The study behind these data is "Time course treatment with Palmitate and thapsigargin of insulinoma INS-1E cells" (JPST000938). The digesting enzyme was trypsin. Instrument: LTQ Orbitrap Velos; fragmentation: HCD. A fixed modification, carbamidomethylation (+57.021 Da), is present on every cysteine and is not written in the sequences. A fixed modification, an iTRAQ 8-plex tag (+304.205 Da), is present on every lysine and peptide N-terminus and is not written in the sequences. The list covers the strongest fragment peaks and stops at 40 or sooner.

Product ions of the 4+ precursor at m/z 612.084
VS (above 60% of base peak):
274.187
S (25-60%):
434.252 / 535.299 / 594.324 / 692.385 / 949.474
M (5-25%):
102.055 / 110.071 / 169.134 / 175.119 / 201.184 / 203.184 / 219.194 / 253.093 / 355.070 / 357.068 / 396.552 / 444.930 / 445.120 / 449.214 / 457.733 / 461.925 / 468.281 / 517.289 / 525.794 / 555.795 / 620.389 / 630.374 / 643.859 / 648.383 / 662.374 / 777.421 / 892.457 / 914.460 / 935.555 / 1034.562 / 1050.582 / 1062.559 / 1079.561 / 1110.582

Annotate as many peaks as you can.
  175.119 y(1)
  274.187 y(2)
  935.555 y(6)
  468.281 y(6)++
  1050.582 y(7)
  525.794 y(7)++
  594.324 y(8)++
  396.552 y(8)+++
  643.859 y(9)++
  692.385 y(10)++
  461.925 y(10)+++
  434.252 b(1)
  535.299 b(2)
  648.383 b(3)
  777.421 b(4)
  892.457 b(5)
  949.474 b(6)
  1062.559 b(7)
  517.289 b(2)-H2O
  630.374 b(3)-H2O
  620.389 a(3)
  1034.562 a(7)
  253.093 int. HD
  449.214 int. PVHD
  662.374 int. DGKG
  102.055 imm(E)
  110.071 imm(H)

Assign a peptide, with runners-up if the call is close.
1. ETLEDGLPVHDGKGDVR, very high, 99%

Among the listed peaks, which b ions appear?
b1, b2, b3, b4, b5, b6 and b7.

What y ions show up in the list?
y1, y2, y6, y7, y8, y9 and y10.

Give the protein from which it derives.
Heme oxygenase 2 (Hmox2, P23711, Rattus norvegicus), residues 246 to 262.